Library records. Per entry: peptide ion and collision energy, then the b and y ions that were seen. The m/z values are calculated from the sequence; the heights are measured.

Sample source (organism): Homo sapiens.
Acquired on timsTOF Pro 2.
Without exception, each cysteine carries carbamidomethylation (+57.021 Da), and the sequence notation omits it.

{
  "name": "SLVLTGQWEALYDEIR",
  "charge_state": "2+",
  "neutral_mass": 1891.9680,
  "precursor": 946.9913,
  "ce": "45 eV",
  "mass_to_charge": [300.192,413.276,417.246,514.324,532.273,571.345,695.336,699.404,808.420,879.457,885.483,1008.500,1014.525,1085.563,1194.579,1322.638,1379.659,1480.707],
  "rel_int": [63,21,42,100,72,17,21,24,28,24,34,53,11,27,32,16,15,32],
  "label": ["b3","b4","y3","b5","y4","b6","y5","b7","y6","y7","b8","y8","b9","b10","y9","y10","y11","y12"]
}

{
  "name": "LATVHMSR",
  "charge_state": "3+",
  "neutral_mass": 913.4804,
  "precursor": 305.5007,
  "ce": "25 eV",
  "mass_to_charge": [262.151,265.629,393.191,530.250,629.319,730.366],
  "rel_int": [45,79,77,100,5,40],
  "label": ["y2","y4++","y3","y4","y5","y6"]
}

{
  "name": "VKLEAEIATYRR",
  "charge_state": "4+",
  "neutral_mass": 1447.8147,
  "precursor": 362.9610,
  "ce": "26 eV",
  "mass_to_charge": [333.688,390.230,454.751,478.277,490.270,541.334,554.791,595.331,611.333,666.368,670.377,908.495,979.532],
  "rel_int": [87,54,77,16,100,63,61,35,26,73,51,42,16],
  "label": ["y5++","y6++","y7++","b9++","y8++","b5","y9++","y4","y10++","y5","b6","y7","y8"]
}

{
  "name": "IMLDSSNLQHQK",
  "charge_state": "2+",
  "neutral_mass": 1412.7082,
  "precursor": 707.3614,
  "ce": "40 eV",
  "mass_to_charge": [245.132,358.216,412.230,540.289,653.373,761.350,767.416,874.434,941.480,1056.507,1169.591,1300.631],
  "rel_int": [74,100,14,84,76,68,53,53,99,58,56,53],
  "label": ["b2","b3","y3","y4","y5","b7","y6","b8","y8","y9","y10","y11"]
}

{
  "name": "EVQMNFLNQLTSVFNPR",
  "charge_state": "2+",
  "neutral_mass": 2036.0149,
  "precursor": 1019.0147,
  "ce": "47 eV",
  "mass_to_charge": [272.172,357.177,386.215,488.217,533.283,602.260,632.352,719.383,749.329,820.431,862.413,933.515,976.456,1061.574,1104.514,1175.617,1217.598,1288.701,1318.646,1435.769,1549.812,1680.853],
  "rel_int": [78,6,30,48,36,31,48,39,82,100,40,29,10,11,34,40,32,10,34,17,24,5],
  "label": ["y2","b3","y3","b4","y4","b5","y5","y6","b6","y7","b7","y8","b8","y9","b9","y10","b10","y11","b11","y12","y13","y14"]
}

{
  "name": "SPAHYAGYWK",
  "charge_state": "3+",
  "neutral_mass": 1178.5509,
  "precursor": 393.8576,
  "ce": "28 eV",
  "mass_to_charge": [147.113,256.129,333.192,393.188,394.192,424.190,462.722,496.255,498.240,553.277,556.251,624.314,627.289,684.310,787.377,924.436,995.473],
  "rel_int": [4,28,51,42,33,100,51,20,58,74,26,98,12,47,79,59,36],
  "label": ["y1","b3","y2","b4","y6++","b8++","y7++","y3","y8++","y4","b5","y5","b6","b7","y6","y7","y8"]
}

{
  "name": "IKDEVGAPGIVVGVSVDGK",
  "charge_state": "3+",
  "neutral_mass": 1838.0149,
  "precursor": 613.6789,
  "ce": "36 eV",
  "mass_to_charge": [319.161,357.195,357.213,380.714,418.230,486.256,490.774,505.262,540.308,585.324,604.330,642.346,661.352,711.404,713.383,760.420,859.488,867.457,972.572,980.541,1029.594,1079.609,1126.647,1254.705],
  "rel_int": [13,14,14,27,18,11,13,28,14,14,10,9,100,16,71,63,24,40,7,25,8,16,6,9],
  "label": ["y3","b7++","b3","y8++","y4","b4","b10++","y5","b11++","b5","y6","b6","y7","b15++","b7","y8","y9","b9","y10","b10","y11","b11","y12","y14"]
}